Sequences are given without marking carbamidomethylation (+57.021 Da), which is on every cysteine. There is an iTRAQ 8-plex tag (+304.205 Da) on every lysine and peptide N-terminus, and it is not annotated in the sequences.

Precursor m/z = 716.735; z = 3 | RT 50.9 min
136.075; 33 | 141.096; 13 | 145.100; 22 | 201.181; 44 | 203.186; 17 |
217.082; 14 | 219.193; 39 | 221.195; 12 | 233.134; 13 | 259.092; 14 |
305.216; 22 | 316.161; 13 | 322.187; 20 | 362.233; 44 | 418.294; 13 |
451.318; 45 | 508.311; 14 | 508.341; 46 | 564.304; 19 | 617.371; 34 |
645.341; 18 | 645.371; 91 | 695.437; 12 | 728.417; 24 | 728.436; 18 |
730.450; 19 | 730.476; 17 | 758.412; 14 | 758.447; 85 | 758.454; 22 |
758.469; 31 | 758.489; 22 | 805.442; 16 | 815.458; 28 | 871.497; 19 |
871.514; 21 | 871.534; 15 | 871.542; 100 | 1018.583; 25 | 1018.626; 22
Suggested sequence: GPWLLFVSESGYGK
Probability: 99%
Elemental formula: C88[13C]14H154N22[15N]2O26; Intensity explained: 46%; Cleavages seen: 9 of 13; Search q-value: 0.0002; Order not shown by the fragments: P2-W3, V7-E9, G11-Y12
Peak annotations: 136.08 [immonium Y], 217.08 [SE internal], 305.22 [tag ion], 362.23 [b1], 451.32 [y1], 508.34 [y2], 617.37 [a3], 645.37 [b3], 728.42 [y4], 758.45 [b4], 815.46 [y5], 871.53 [b5], 1018.58 [b6]

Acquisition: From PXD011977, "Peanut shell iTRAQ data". The sample was obtained from Arachis hypogaea. Conditions of this sample: run type: fraction series; material: shell; extract: high-pH reversed-phase peptide fraction; itraq channels: mixed treatment conditions. The proteins underwent trypsin digestion. Acquired on TripleTOF 5600.